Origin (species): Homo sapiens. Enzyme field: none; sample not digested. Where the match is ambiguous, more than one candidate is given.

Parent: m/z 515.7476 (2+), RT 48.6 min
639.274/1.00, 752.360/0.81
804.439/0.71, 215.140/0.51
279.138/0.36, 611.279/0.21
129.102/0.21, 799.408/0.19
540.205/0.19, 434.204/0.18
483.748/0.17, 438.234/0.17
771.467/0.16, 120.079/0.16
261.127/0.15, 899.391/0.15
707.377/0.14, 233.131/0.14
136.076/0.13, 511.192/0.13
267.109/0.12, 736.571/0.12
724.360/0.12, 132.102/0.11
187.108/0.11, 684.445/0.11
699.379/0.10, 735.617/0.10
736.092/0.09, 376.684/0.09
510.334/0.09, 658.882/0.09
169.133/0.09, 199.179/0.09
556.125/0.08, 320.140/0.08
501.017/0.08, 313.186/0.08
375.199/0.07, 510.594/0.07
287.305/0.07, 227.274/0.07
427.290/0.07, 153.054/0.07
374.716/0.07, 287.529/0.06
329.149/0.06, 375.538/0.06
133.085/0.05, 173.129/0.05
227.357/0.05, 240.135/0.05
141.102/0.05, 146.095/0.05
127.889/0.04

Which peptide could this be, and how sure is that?
1. HEGTDVIM(ox)L | 99%

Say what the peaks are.
132.10 -> y1, 279.14 -> y2, 267.11 -> b2, 540.21 -> b5, 639.27 -> b6, 320.14 -> b6 2+, 752.36 -> b7, 376.68 -> b7 2+, 899.39 -> b8, 215.14 -> y2-CH4SO, 261.13 -> y2-H2O, 427.29 -> y4-CH4SO, 611.28 -> a6, 724.36 -> a7, 483.75 -> parent-CH4SO 2+